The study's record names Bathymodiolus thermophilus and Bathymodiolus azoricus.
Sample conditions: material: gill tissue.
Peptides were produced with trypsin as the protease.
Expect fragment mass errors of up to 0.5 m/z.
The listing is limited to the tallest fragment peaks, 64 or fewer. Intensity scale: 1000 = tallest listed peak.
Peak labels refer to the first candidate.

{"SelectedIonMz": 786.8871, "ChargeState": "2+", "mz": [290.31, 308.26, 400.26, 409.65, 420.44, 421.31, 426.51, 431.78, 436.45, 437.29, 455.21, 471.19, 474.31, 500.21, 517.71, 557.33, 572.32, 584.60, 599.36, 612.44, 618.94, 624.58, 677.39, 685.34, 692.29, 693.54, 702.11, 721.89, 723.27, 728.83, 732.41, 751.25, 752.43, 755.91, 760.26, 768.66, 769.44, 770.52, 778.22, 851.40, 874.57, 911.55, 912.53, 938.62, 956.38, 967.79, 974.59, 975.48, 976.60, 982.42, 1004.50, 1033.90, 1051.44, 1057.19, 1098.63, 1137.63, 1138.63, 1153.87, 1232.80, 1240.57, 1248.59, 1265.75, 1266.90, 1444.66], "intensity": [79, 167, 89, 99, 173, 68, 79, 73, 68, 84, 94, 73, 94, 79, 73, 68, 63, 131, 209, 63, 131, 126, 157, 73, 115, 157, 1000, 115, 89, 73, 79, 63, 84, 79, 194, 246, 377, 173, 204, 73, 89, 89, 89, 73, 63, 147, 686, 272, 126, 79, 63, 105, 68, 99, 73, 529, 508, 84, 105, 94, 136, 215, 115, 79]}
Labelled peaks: 290.31 b3-H2O; 308.26 b3; 420.44 y4; 421.31 y4 isotope; 436.45 b4; 599.36 b5; 702.11 y12++; 778.22 precursor-H2O++; 911.55 b8; 974.59 y9; 975.48 y9 isotope; 1137.63 y10; 1240.57 b11; 1248.59 y11-NH3; 1265.75 y11; 1266.90 y11 isotope
Best match: AVHQYPSQEISADK
Confidence: 99%
Chemical formula: C68H105N19O24
Theoretical neutral mass: 1571.7580 Da
Precursor mass error: +1.1 ppm
Explained intensity: 43%
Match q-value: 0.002
Measured neutral mass: 1571.760 Da
Order taken from the database: A1-V2, P6-Q8, E9-I10, A12-K14